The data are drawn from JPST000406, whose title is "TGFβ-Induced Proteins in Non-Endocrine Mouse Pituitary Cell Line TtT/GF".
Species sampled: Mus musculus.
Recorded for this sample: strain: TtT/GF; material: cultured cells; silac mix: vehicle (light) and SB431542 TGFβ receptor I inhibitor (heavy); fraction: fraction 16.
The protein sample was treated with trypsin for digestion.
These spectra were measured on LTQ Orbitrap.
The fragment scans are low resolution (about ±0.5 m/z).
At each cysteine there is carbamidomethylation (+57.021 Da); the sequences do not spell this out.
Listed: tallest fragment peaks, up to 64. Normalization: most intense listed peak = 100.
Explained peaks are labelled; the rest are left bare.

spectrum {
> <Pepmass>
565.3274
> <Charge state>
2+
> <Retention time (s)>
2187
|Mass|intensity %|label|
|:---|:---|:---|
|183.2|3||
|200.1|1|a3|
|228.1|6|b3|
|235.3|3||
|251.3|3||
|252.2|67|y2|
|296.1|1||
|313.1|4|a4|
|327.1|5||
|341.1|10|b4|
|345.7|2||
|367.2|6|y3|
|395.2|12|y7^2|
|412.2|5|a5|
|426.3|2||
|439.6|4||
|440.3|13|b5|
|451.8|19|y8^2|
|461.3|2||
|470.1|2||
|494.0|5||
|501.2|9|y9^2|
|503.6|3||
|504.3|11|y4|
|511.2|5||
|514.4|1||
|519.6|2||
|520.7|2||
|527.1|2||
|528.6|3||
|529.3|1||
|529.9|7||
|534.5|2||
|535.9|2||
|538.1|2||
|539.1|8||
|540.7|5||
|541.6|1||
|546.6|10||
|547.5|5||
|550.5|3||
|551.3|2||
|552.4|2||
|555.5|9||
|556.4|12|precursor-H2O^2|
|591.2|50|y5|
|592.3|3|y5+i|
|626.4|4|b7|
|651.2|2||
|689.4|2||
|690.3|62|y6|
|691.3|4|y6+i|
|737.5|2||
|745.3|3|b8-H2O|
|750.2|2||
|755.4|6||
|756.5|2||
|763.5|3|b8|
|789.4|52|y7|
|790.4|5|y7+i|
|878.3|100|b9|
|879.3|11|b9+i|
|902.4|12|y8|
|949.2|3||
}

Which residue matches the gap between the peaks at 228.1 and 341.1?
Gap 113.0: leucine or isoleucine (L/I), residue mass 113.1.

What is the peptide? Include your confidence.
{"GAVIVVSHDAR[+6.0201]": 0.99}

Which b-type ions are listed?
b3, b4, b5, b7, b8 and b9.

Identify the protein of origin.
ATP-binding cassette sub-family F member 1 (Abcf1, Q6P542), residues 782 to 792.